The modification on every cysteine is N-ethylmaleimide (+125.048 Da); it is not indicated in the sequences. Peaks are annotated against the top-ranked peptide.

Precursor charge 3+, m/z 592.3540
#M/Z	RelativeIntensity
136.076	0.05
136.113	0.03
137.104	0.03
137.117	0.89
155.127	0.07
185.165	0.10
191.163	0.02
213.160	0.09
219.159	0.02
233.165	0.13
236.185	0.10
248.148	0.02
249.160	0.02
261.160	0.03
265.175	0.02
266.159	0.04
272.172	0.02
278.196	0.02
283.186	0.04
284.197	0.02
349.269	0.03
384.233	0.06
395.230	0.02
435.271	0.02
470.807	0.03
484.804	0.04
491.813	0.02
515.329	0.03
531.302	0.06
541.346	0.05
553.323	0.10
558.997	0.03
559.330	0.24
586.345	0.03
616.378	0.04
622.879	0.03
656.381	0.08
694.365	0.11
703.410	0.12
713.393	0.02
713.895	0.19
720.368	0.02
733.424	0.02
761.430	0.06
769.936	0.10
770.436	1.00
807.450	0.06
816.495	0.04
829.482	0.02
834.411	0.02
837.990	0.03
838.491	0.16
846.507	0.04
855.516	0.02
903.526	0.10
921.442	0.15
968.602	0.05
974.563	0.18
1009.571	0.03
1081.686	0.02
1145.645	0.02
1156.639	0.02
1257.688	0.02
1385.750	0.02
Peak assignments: 136.076 [immonium Y] | 137.117 [y1-18] | 155.127 [y1] | 219.159 [b2-17] | 236.185 [b2] | 265.175 [y2-18] | 283.186 [y2] | 284.197 [GII internal] | 349.269 [b3] | 384.233 [y3] | 395.230 [IDR[Label:13C(6)15N(4)] internal] | 484.804 [b9^2+] | 531.302 [y4] | 541.346 [b10^2+] | 559.330 [y14^3+] | 586.345 [prec-18^3+] | 622.879 [b11^2+] | 656.381 [y11^2+] | 694.365 [y5] | 713.895 [y12^2+] | 761.430 [y13-18^2+] | 770.436 [y13^2+] | 807.450 [y6] | 829.482 [y14-18^2+] | 838.491 [y14^2+] | 855.516 [b8] | 968.602 [b9] | 1081.686 [b10] | 1145.645 [y10]
Suggested sequence: VK[Label:13C(6)15N(2)]IDR[Label:13C(6)15N(4)]PAGIIYFTQK[Label:13C(6)15N(2)] (99%)
Elemental formula: C64[13C]18H133N13[15N]8O21
Share of listed intensity explained: 67%
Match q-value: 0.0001
Protein: GH11341p (Rpn5, Q9V3Z4)
Position in protein: 445-459
Species: Drosophila melanogaster
Measured neutral mass: 1774.040 Da
Stretches of unproven order: P6-G8

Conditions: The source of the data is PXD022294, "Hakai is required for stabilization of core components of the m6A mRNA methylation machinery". Origin (species): Drosophila melanogaster. Conditions of this sample: strain: S2R+; material: cells; silac mix: Hakai knockdown (heavy) vs lacZ control knockdown (light), forward. The proteins underwent trypsin digestion. Fragmentation by HCD; spectra measured on Q Exactive Plus.